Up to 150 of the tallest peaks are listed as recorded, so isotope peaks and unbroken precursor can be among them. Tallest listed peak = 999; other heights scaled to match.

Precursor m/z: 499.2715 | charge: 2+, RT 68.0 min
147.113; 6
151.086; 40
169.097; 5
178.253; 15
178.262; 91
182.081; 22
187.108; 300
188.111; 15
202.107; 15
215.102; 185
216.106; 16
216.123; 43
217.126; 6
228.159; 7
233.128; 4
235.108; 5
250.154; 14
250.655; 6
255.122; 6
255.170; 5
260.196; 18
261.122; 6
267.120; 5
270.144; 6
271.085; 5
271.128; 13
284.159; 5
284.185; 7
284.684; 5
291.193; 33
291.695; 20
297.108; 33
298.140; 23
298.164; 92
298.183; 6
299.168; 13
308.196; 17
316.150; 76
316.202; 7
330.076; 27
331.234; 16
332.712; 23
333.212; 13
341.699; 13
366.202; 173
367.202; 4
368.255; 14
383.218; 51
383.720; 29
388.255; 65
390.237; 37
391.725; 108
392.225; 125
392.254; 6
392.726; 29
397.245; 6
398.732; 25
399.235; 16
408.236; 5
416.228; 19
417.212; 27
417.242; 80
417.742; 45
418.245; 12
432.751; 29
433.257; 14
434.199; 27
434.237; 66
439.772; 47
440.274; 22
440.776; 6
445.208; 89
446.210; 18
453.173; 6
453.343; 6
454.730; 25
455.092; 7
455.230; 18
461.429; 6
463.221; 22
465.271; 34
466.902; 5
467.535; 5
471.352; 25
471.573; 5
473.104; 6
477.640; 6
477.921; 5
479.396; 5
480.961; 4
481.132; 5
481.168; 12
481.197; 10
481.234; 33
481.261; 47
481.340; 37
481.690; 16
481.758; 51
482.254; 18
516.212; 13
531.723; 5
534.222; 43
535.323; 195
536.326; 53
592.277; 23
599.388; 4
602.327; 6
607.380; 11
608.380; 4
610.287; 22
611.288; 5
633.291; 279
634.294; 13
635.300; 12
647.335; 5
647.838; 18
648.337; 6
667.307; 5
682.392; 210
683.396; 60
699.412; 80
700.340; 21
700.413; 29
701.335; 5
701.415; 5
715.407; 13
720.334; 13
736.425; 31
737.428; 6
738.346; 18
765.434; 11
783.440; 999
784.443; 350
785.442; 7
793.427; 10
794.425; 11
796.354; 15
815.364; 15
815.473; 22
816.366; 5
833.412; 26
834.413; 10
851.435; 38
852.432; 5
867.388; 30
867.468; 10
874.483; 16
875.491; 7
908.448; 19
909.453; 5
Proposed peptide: DVTFFGALK, secure
PTMs: none
Cleavages seen: 7 of 8
Measured neutral mass: 996.528 Da
Peak assignments: y1 +K 147.113; y2 +L 260.196; y3 +A 331.234; y4 +G 388.255; y5 +F 535.323; y6 +F 682.392; y6^2 341.699; y7 +T 783.440; y7^2 392.225; b2 +DV 215.102; b3 +T 316.150; b4 +F 463.221; b5 +F 610.287; b6 +G 667.307; b7 +A 738.346; b8 +L 851.435; y7-H2O 765.434; y7-H2O^2 383.218; y8-H2O^2 432.751; b3-H2O 298.140; b4-H2O 445.208; b5-H2O 592.277; b7-H2O 720.334; b8-H2O 833.412; a2 187.108; a2 M+1 188.111; b2 M+1 216.106; y7-H2O^2 M+1 383.720; y7^2 M+1 392.726; y8-H2O^2 M+1 433.257; b4-H2O M+1 446.210; y5 M+1 536.326; b5 M+1 611.288; y6 M+1 683.396; y7 M+1 784.443; y7 M+2 785.442; b8-H2O M+1 834.413; b8 M+1 852.432

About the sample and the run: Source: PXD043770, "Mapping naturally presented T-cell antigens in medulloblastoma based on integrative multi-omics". organism=Homo sapiens. Sample preparation did not include digestion with a protease. Instrument: Orbitrap Fusion Lumos; fragmentation: CID.